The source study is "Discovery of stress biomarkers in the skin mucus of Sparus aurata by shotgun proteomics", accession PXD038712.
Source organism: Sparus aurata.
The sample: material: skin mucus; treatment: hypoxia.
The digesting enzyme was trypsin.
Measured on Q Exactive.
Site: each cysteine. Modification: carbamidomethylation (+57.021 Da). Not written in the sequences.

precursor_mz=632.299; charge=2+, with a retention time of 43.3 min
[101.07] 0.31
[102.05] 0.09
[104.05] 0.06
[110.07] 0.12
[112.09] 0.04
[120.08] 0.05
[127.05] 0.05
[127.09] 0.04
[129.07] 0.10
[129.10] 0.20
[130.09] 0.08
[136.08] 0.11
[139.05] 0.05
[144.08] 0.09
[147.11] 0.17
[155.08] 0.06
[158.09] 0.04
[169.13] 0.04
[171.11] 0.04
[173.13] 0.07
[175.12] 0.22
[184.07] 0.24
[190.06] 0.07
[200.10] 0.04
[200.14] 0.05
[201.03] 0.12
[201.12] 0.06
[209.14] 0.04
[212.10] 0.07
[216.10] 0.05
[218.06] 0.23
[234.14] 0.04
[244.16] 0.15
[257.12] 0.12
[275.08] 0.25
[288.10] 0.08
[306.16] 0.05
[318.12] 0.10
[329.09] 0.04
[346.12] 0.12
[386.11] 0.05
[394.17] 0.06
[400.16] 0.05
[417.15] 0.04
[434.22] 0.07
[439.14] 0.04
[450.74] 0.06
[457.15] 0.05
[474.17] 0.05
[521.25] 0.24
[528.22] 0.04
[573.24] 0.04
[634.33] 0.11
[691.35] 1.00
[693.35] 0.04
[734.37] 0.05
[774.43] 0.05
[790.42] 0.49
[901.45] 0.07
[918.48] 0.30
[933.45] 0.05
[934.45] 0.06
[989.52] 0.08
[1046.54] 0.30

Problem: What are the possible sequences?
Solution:
1) GCGAQVGLSQMR - 0.99

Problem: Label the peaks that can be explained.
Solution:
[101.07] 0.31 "imm. Q"
[102.05] 0.09 "?"
[104.05] 0.06 "imm. M"
[110.07] 0.12 "?"
[112.09] 0.04 "imm. R-NH3"
[120.08] 0.05 "?"
[127.05] 0.05 "?"
[127.09] 0.04 "?"
[129.07] 0.10 "internal GA"
[129.10] 0.20 "?"
[130.09] 0.08 "?"
[136.08] 0.11 "?"
[139.05] 0.05 "?"
[144.08] 0.09 "?"
[147.11] 0.17 "?"
[155.08] 0.06 "?"
[158.09] 0.04 "y1-NH3"
[169.13] 0.04 "?"
[171.11] 0.04 "internal GL"
[173.13] 0.07 "internal LS-CO"
[175.12] 0.22 "y1"
[184.07] 0.24 "?"
[190.06] 0.07 "a2"
[200.10] 0.04 "internal AQ"
[200.14] 0.05 "?"
[201.03] 0.12 "?"
[201.12] 0.06 "internal LS"
[209.14] 0.04 "?"
[212.10] 0.07 "?"
[216.10] 0.05 "internal SQ"
[218.06] 0.23 "b2"
[234.14] 0.04 "?"
[244.16] 0.15 "?"
[257.12] 0.12 "internal GAQ"
[275.08] 0.25 "b3"
[288.10] 0.08 "?"
[306.16] 0.05 "y2"
[318.12] 0.10 "a4"
[329.09] 0.04 "?"
[346.12] 0.12 "b4"
[386.11] 0.05 "?"
[394.17] 0.06 "?"
[400.16] 0.05 "?"
[417.15] 0.04 "internal CGAQ"
[434.22] 0.07 "y3"
[439.14] 0.04 "?"
[450.74] 0.06 "y8-H2O²⁺"
[457.15] 0.05 "b5-NH3"
[474.17] 0.05 "b5"
[521.25] 0.24 "y4"
[528.22] 0.04 "?"
[573.24] 0.04 "b6"
[634.33] 0.11 "y5"
[691.35] 1.00 "y6"
[693.35] 0.04 "?"
[734.37] 0.05 "?"
[774.43] 0.05 "?"
[790.42] 0.49 "y7"
[901.45] 0.07 "y8-NH3"
[918.48] 0.30 "y8"
[933.45] 0.05 "?"
[934.45] 0.06 "?"
[989.52] 0.08 "y9"
[1046.54] 0.30 "y10"

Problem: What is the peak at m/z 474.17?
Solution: The ion at m/z 474.17 is b5, corresponding to the first 5 residues (GCGAQ), charge 1+.

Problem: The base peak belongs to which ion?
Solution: Ion: y6. m/z: 691.35. Corresponds to the last 6 residues (GLSQMR), charge 1+.